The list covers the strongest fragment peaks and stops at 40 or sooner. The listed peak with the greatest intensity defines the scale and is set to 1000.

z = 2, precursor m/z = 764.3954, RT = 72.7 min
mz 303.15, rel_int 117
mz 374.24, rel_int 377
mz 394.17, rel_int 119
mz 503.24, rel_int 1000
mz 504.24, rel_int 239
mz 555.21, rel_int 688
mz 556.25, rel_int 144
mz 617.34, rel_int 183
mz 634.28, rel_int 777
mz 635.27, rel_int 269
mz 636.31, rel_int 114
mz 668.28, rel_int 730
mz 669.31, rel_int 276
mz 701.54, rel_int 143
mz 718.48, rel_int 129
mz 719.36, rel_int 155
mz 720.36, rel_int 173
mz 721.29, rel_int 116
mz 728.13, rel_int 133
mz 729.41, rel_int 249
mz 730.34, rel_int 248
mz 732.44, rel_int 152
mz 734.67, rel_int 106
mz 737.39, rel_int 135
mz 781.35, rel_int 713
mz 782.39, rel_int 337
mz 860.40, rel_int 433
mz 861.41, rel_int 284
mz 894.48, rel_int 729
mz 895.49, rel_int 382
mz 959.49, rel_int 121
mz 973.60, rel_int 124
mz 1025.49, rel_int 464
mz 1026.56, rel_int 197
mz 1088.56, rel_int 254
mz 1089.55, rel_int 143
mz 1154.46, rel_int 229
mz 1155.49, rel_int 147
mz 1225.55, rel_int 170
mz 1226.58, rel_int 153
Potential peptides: {"(-17.03)-QQSIDLILMEAQR": "99%"}
Elemental formula: C65H110N18O22S
Precursor error: -0.0 ppm
Intensity explained: 83%
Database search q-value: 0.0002
Protein: 2-oxoisovalerate dehydrogenase subunit alpha (TCDM_04186, V5DIA0)
Taxon: Trypanosoma cruzi
Measured neutral mass: 1526.776 Da
Fragment ions: y2 303.15, y3 374.24, y4 503.24, y4 M+1 504.24, b5 555.21, b5 M+1 556.25, y5 634.28, y5 M+1 635.27, b6 668.28, b6 M+1 669.31, y6-18 729.41, b7 781.35, b7 M+1 782.39, y7 860.40, y7 M+1 861.41, b8 894.48, b8 M+1 895.49, y8 973.60, b9 1025.49, b9 M+1 1026.56, y9 1088.56, y9 M+1 1089.55, b10 1154.46, b10 M+1 1155.49, b11 1225.55, b11 M+1 1226.58

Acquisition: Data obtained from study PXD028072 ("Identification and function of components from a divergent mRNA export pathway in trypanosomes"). Taxonomy: Trypanosoma cruzi Dm28c. Recorded for this sample: strain: Dm28c; genotype: wild type. Protease used: trypsin. Mass spectrometer used: LTQ Orbitrap XL ETD. Fragment m/z values are accurate only to about 0.5.